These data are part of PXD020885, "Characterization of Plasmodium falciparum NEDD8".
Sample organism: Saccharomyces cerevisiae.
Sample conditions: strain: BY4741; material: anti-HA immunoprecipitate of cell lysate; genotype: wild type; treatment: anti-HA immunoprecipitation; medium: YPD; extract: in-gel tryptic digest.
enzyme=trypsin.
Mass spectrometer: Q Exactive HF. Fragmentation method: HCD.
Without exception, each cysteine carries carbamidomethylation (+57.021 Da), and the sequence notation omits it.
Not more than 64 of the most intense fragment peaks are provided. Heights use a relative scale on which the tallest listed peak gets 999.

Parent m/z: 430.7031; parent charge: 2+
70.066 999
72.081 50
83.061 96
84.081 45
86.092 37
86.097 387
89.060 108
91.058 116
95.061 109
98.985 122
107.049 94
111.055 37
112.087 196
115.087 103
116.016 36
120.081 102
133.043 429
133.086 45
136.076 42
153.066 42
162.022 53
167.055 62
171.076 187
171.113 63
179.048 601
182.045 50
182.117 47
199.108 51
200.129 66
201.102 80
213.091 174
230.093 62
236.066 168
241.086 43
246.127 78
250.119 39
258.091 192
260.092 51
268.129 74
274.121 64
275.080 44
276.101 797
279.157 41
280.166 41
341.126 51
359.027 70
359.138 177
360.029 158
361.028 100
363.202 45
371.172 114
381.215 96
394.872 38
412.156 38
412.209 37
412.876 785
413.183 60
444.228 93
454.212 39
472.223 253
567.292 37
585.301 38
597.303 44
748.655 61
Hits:
#1 TPCLIPC [0.98]
Mods: only the fixed ones | Formula: C36H61N9O11S2 | Explained intensity: 52% | Bonds covered: 5 of 6 | Protein: Tryptophan--tRNA ligase, cytoplasmic (WRS1, Q12109) | Residues: 249-255 | Organism: Saccharomyces cerevisiae | Residues whose order the peaks leave open: T1-P2
Fragment assignments: 70.066 = immonium P; 86.097 = immonium L/I; 133.043 = immonium C(cam); 171.113 = a2; 179.048 = y1; 199.108 = b2; 246.127 = internal-CL-CO; 258.091 = y2-H2O; 274.121 = internal-CL; 276.101 = y2; 341.126 = b3-H2O; 359.138 = b3; 371.172 = y3-H2O; 444.228 = a4; 454.212 = b4-H2O; 472.223 = b4; 567.292 = b5-H2O; 585.301 = b5